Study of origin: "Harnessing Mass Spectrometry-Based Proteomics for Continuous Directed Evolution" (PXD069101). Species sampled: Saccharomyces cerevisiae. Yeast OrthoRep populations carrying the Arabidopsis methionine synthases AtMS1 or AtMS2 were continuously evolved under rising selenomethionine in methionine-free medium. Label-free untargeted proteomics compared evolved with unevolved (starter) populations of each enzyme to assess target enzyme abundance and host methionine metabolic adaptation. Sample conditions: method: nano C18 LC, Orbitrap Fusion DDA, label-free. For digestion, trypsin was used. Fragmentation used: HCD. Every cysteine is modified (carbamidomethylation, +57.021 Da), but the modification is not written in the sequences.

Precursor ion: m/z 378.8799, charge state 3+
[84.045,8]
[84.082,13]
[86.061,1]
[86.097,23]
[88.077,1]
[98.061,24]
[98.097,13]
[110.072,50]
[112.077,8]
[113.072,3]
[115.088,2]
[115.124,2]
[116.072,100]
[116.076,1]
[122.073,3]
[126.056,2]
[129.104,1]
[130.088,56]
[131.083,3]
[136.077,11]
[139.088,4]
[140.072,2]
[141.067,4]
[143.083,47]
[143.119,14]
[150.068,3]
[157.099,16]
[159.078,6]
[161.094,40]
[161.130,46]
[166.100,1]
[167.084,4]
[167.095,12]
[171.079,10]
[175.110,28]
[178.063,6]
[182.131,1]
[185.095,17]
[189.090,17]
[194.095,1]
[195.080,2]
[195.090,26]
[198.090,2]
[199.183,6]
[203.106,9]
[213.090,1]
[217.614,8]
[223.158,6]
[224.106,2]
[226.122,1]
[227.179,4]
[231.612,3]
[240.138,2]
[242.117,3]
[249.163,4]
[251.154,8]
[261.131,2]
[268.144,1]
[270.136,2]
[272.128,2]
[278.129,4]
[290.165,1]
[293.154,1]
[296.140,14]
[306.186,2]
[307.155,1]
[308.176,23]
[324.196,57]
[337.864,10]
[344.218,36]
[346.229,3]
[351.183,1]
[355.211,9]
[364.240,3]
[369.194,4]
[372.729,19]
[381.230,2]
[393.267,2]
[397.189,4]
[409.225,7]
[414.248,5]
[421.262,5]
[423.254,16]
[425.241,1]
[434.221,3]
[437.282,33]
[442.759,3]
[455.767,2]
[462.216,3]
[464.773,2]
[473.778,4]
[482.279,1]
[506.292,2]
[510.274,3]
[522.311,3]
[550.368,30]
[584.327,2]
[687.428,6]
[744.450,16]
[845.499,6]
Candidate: unidentified
Neutral mass: 1133.618 Da